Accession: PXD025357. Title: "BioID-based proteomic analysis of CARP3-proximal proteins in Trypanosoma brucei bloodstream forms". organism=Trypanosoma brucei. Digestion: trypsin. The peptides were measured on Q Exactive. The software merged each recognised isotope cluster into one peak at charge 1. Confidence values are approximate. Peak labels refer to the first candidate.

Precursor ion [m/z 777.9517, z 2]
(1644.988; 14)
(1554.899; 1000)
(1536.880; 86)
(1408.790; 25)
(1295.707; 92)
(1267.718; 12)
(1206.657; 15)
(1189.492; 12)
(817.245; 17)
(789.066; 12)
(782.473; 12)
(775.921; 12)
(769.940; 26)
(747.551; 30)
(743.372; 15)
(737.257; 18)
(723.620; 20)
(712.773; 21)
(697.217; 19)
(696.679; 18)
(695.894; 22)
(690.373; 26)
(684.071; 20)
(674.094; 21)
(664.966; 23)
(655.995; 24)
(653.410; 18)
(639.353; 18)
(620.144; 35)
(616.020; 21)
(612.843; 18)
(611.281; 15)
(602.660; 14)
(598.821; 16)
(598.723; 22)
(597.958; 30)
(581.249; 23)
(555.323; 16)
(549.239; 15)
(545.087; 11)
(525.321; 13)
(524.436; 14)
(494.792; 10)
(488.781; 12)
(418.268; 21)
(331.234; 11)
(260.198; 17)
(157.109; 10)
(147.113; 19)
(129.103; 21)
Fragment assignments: 1554.899 precursor; 1295.707 b13; 1408.790 b14; 695.894 b14-H2O(2+); 129.103 y1-H2O; 418.268 y4; 147.113 y1; 639.353 b13-H2O(2+); 612.843 b12(2+); 653.410 b6; 260.198 y2; 1206.657 b12-H2O; 525.321 b5; 1267.718 a13; 331.234 y3
Rank 1: RPATVKPSSNVSAIK
ID confidence: 90%
PTMs: none | Monoisotopic mass: 1553.8889 Da | Mass error: -0.1 ppm | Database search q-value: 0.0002 | Protein: Large ribosomal subunit protein uL23 (RPL23A, P41165) | Organism: Trypanosoma brucei | Measured neutral mass: 1553.889 Da